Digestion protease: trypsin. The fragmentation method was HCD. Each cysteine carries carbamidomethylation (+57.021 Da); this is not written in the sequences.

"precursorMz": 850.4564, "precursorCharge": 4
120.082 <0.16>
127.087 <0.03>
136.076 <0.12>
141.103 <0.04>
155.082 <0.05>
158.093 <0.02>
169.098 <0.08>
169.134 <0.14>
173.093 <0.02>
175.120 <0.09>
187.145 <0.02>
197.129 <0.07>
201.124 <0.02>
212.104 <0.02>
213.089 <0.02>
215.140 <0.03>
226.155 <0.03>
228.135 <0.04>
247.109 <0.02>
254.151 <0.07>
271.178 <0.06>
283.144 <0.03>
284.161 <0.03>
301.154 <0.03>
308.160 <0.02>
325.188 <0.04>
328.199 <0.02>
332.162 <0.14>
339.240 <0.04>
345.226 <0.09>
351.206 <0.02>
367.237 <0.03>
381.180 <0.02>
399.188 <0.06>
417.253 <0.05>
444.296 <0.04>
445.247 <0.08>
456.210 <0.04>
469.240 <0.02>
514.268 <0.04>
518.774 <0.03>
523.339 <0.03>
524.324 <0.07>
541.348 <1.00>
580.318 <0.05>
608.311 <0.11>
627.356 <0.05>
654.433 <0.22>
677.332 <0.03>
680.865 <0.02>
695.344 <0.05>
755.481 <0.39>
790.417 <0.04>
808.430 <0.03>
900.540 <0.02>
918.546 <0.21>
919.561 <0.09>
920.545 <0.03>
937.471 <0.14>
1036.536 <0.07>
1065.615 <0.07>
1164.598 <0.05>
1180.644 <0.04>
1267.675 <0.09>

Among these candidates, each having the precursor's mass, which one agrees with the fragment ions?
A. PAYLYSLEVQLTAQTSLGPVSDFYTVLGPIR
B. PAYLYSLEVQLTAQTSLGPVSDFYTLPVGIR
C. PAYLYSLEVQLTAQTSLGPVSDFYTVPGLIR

B fits best.

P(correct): 99%
Explained peaks: 175.120 y1 | 345.226 y3 | 444.296 y4 | 541.348 y5 | 271.178 y5 2+ | 654.433 y6 | 755.481 y7 | 918.546 y8 | 1065.615 y9 | 1180.644 y10 | 1267.675 y11 | 169.098 b2 | 332.162 b3 | 445.247 b4 | 608.311 b5 | 695.344 b6 | 808.430 b7 | 937.471 b8 | 1036.536 b9 | 1164.598 b10 | 158.093 y1-NH3 | 328.199 y3-NH3 | 524.324 y5-NH3 | 900.540 y8-H2O | 677.332 b6-H2O | 790.417 b7-H2O | 141.103 a2 | 417.253 a4 | 580.318 a5 | 127.087 int GP-CO | 155.082 int GP | 169.134 int PV-CO | 173.093 int TA | 187.145 int LT-CO | 197.129 int PV | 201.124 int SL | 215.140 int LT | 228.135 int VQ | 254.151 int GPV | 284.161 int PVS | 301.154 int TAQ | 367.237 int LGPV | 399.188 int PVSD | 120.082 imm F | 136.076 imm Y